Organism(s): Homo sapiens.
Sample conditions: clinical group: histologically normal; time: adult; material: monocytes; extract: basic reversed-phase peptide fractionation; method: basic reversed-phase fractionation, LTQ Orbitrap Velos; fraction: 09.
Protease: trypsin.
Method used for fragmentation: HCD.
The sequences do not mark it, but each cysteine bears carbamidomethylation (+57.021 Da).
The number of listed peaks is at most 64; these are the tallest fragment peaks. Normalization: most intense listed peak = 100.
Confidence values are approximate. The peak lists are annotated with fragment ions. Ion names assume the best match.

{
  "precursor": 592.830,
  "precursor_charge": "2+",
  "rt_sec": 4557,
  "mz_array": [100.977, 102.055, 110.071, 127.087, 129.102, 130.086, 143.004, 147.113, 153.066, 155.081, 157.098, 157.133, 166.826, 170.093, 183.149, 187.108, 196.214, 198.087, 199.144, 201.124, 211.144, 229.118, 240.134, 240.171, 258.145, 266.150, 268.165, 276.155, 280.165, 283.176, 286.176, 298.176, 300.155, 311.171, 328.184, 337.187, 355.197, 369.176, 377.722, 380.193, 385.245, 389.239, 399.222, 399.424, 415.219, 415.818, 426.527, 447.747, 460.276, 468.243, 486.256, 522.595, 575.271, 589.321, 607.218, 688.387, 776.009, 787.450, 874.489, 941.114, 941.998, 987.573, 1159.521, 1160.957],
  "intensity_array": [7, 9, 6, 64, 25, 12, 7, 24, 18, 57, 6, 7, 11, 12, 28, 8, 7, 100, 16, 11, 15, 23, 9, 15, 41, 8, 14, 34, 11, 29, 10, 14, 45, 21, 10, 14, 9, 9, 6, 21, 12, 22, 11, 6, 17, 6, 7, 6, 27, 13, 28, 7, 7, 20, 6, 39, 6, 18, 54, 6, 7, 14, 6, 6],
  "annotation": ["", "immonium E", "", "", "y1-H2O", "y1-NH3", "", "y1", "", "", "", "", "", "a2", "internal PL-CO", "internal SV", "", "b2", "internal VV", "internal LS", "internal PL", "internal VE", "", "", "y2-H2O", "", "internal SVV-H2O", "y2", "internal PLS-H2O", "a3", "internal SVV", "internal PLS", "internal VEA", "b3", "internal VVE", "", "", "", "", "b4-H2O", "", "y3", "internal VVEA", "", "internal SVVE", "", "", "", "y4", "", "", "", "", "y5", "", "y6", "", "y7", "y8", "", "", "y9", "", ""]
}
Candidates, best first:
  [+43.0058]-GPLSVVEAIEK (confidence 0.99)
Modifications: carbamylation on the N-terminus; Chemical formula: C52H89N13O18; Theoretical neutral mass: 1183.6449 Da; Backbone bonds with an ion: 9 of 10; Order not shown by the fragments: G1-P2